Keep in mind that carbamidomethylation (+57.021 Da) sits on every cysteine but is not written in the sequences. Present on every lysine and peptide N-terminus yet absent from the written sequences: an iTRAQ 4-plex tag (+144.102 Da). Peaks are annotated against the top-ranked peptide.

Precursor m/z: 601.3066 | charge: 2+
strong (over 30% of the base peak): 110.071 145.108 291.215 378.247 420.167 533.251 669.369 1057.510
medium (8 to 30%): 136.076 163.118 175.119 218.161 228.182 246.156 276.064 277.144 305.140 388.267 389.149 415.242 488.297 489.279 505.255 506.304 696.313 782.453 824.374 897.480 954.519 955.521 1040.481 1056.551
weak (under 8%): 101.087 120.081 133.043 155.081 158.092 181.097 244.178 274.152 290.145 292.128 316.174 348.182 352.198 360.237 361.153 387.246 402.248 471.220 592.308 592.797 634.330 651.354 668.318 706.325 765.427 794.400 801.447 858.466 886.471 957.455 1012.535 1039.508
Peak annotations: {"y1 +K": 291.215, "y2 +S": 378.247, "y3 +Q": 506.304, "y4 +Y": 669.369, "y5 +I": 782.453, "y6 +D": 897.480, "b1 +C": 305.140, "b2 +D": 420.167, "b3 +I": 533.251, "b4 +Y": 696.313, "b5 +Q": 824.374, "y2-H2O": 360.237, "y3-H2O": 488.297, "y3-NH3": 489.279, "y4-H2O": 651.354, "y5-NH3": 765.427, "a1": 277.144, "a3": 505.255, "a4": 668.318, "precursor-H2O 2+": 592.308, "precursor-NH3 2+": 592.797, "internal YQ": 292.128, "immonium C(cam)": 133.043, "immonium Y": 136.076, "tag ion": 145.108}
Best match: CDIYQSK
Certainty: 99%
Could also be: -
PTMs: only the fixed ones; Monoisotopic mass: 1200.6052 Da; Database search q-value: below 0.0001; Residues whose order the peaks leave open: none

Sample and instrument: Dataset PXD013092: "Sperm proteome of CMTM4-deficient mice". This sample is of Mus musculus origin. Sample conditions: material: sperm; itraq mix: Cmtm4 knockout and wild type. The protease used was trypsin. Acquisition instrument: Q Exactive.